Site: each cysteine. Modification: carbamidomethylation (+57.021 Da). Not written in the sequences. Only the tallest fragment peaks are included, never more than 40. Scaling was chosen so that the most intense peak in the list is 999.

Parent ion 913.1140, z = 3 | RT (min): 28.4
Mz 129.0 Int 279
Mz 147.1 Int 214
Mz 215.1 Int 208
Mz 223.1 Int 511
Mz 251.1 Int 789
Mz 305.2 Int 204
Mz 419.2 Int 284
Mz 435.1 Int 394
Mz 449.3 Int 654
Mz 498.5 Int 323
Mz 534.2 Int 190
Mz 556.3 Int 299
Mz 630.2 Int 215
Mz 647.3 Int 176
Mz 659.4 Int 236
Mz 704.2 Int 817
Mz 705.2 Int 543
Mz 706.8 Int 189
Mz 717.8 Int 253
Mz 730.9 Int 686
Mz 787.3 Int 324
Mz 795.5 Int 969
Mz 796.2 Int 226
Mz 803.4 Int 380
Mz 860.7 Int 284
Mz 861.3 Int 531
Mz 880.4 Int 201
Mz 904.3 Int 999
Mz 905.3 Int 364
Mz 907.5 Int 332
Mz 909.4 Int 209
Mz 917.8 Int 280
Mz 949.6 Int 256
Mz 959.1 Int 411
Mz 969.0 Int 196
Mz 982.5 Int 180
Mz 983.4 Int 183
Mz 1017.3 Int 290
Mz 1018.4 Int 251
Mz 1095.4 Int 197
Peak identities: 147.1 [y(1) +K]; 305.2 [y(3) +SA]; 419.2 [y(4) +N]; 534.2 [y(5) +D]; 647.3 [y(6) +L]; 704.2 [y(7) +G]; 803.4 [y(8) +V]; 904.3 [y(9) +T]; 1095.4 [y(21)(2+)]; 251.1 [b(2) +HL]; 556.3 [b(11)(2+)]; 730.9 [b(14)(2+) +SFD]; 795.5 [b(15)(2+) +E]; 861.3 [b(16)(2+) +M]; 917.8 [b(17)(2+) +L]; 129.0 [y(1)-H2O]; 630.2 [y(6)-NH3]; 880.4 [b(9)-NH3]; 959.1 [b(18)-H2O(2+)]; 223.1 [a(2)]; 449.3 [b(9)(2+) or b(13)(3+)]; 1017.3 [y(10) or b(19)(2+)]; 905.3 [y(9) iso1]
Interpretation: HLANLGGPHVDSFDEMLTVGLDNSAK
Probability correct: 99%
Modifications: none | Explained intensity: 68% | Bond coverage: 14 of 25 | Source protein: DNA-directed RNA polymerase I subunit RPA2 (Polr1B, P20028) | Organism: Drosophila melanogaster

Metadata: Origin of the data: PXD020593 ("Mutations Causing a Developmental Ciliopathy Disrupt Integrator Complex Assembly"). Species listed for the study: Drosophila melanogaster and Homo sapiens. Digestion enzyme: trypsin. Recorded on Orbitrap Fusion. Fragment masses are of low resolution, good to about 0.5 m/z.